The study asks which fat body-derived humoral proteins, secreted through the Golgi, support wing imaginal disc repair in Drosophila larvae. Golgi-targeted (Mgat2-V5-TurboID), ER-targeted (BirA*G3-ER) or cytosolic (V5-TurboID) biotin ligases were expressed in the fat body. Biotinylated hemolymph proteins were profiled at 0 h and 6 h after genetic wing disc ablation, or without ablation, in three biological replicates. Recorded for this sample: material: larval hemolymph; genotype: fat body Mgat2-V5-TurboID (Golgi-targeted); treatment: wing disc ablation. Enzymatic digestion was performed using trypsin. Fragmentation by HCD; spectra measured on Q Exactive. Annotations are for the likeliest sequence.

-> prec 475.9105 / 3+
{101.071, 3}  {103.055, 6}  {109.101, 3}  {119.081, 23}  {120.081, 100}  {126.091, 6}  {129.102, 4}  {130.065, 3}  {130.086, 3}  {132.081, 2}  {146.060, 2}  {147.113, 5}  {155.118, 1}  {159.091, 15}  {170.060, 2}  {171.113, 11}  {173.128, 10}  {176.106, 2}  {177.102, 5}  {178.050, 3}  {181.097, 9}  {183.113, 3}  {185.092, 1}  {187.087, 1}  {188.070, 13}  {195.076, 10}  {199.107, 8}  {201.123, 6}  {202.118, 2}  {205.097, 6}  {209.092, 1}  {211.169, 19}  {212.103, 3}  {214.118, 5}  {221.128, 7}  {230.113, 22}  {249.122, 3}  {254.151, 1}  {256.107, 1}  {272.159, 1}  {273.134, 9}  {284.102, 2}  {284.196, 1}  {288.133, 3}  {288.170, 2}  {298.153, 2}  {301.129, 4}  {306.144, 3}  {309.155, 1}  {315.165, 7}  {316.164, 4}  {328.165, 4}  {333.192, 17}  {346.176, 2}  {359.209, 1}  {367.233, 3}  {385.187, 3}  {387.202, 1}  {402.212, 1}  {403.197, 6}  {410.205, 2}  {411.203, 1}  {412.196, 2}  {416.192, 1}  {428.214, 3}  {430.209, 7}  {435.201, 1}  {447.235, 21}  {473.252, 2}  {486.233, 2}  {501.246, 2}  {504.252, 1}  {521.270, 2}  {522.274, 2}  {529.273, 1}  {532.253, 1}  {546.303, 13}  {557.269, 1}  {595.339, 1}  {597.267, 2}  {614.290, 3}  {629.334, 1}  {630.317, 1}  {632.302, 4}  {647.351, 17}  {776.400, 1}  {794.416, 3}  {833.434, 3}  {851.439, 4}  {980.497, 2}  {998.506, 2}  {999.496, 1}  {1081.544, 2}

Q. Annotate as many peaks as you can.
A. 147.113 (y(1) +K); 333.192 (y(2) +W); 447.235 (y(3) +N); 546.303 (y(4) +V); 647.351 (y(5) +T); 794.416 (y(6) +F); 851.439 (y(7) +G); 998.506 (y(8) +F); 230.113 (b(2) +TQ); 428.214 (b(4) +PT); 632.302 (b(6) +FG); 129.102 (y(1)-18); 130.086 (y(1)-17); 316.164 (y(2)-17); 430.209 (y(3)-17); 529.273 (y(4)-17); 629.334 (y(5)-18); 833.434 (y(7)-18); 980.497 (y(8)-18); 1081.544 (y(9)-18); 212.103 (b(2)-18); 309.155 (b(3)-18); 410.205 (b(4)-18); 557.269 (b(5)-18); 614.290 (b(6)-18); 202.118 (a(2)); 171.113 (internal PT-28); 173.128 (internal TV-28); 177.102 (internal FG-28); 181.097 (internal PT-18); 183.113 (internal TV-18); 199.107 (internal PT); 201.123 (internal TV); 205.097 (internal FG); 214.118 (internal VN); 221.128 (internal TF-28); 249.122 (internal TF); 273.134 (internal NW-28); 288.133 (internal TFG-18); 301.129 (internal NW); 306.144 (internal TFG); 315.165 (internal TVN); 328.165 (internal PTF-18); 346.176 (internal PTF); 403.197 (internal PTFG); 501.246 (internal TVNW); 101.071 (Q immonium); 120.081 (F immonium); 159.091 (W immonium)

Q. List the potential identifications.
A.
- TQPTFGFTVNWK [confident, 99%]

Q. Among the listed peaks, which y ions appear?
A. y1, y2, y3, y4, y5, y6, y7 and y8.